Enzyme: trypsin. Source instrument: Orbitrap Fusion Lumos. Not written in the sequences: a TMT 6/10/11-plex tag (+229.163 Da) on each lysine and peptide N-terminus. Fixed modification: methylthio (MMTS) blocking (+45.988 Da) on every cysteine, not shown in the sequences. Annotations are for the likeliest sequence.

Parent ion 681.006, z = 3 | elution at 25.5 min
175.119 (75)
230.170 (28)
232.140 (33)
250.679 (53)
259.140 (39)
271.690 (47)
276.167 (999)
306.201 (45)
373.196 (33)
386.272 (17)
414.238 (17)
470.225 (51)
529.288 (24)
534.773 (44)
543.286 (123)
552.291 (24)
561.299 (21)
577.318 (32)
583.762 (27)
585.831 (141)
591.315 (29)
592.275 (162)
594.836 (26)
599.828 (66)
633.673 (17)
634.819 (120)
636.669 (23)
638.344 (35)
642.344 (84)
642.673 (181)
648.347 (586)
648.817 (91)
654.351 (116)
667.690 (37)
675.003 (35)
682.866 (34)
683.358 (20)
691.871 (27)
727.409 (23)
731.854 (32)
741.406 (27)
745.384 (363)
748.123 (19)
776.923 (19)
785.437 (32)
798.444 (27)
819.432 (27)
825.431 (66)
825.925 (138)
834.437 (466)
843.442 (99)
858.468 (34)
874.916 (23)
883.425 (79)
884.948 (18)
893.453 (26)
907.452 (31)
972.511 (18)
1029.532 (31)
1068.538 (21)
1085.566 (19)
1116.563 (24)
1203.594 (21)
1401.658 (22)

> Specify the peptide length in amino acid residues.
Length: 16 residues.

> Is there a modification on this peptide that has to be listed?
Yes, as follows: phosphorylation on S3.

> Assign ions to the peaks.
y(1) (175.12), intact tag (230.17), y(2)-NH3 (259.14), b(2) 2+ (271.69), y(2) (276.17), b(3)-H3PO4 2+ (306.20), y(7) 2+ (373.20), b(1) (386.27), b(5)-H3PO4 2+ (414.24), internal PSVAD (470.23), y(5)-H2O (543.29), y(5) (561.30), b(8)-NH3 2+ (583.76), b(8) 2+ (592.28), b(9)-H3PO4 2+ (599.83), precursor-H3PO4 3+ (648.35), b(9) 2+ (648.82), precursor-H2O 3+ (675.00), b(11)-H3PO4 2+ (691.87), b(11)-H2O 2+ (731.85), b(12)-H3PO4 2+ (741.41), y(7) (745.38), b(13)-H3PO4 2+ (776.92), b(14)-H3PO4 2+ (834.44), y(8) (858.47), b(14)-NH3 2+ (874.92), b(14) 2+ (883.43), y(9) (972.51), y(10) (1029.53), b(8)-H3PO4 (1085.57), y(11) (1116.56), y(12) (1203.59), y(14)-H3PO4 (1401.66)

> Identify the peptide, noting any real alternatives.
RRS[Phospho]ESSGNLPSVADTR
Chance of being right: 0.98